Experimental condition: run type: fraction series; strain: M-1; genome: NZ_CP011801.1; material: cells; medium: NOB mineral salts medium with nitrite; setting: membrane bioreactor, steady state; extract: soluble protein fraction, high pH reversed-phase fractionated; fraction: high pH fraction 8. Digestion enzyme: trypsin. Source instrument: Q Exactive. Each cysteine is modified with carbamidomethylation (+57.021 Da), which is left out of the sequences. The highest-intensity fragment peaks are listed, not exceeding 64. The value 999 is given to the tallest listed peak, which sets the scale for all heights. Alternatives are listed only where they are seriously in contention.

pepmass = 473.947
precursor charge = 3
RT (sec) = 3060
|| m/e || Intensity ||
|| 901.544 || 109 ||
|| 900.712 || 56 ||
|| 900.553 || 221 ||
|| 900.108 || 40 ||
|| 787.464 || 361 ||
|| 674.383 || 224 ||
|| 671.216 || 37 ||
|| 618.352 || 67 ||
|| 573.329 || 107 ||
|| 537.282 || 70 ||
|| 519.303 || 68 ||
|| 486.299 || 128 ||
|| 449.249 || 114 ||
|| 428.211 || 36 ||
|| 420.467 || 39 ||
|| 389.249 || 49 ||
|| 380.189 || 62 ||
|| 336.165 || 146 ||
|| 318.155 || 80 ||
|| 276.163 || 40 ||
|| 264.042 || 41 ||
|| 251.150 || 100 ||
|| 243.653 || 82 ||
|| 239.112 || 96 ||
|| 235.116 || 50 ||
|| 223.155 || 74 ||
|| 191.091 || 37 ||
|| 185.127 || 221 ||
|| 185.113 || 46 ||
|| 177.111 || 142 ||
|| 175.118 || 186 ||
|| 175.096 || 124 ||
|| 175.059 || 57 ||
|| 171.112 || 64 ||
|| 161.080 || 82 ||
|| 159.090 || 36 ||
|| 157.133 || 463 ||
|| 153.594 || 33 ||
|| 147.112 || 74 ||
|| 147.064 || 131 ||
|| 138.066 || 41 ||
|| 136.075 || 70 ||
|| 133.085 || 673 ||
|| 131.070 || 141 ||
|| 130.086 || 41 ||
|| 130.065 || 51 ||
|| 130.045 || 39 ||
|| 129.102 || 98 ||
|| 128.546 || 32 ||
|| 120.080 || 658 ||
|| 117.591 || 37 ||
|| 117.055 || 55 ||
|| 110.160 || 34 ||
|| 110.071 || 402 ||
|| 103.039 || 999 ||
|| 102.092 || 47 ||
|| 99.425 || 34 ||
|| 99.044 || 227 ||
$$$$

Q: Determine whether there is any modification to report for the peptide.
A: None to report.

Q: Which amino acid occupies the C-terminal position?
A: The residue is arginine (R).

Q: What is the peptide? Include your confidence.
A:
- LAPTHLLTSPLTR [near certain, 99%]

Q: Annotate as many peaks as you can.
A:
110.071 → imm(H)
157.133 → a2
175.118 → y1
185.127 → b2
243.653 → y4^2+
276.163 → y2
318.155 → PTH-H2O internal
336.165 → PTH internal
389.249 → y3
449.249 → PTHL internal
486.299 → y4
519.303 → y9^2+
573.329 → y5
618.352 → y11^2+
674.383 → y6
787.464 → y7
900.553 → y8

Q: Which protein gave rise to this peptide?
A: Phosphohistidine phosphatase SixA (NITMOv2_2101, A0A0K2GC44), residues 46 to 58.

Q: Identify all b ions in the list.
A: b2.

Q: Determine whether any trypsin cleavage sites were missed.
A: No.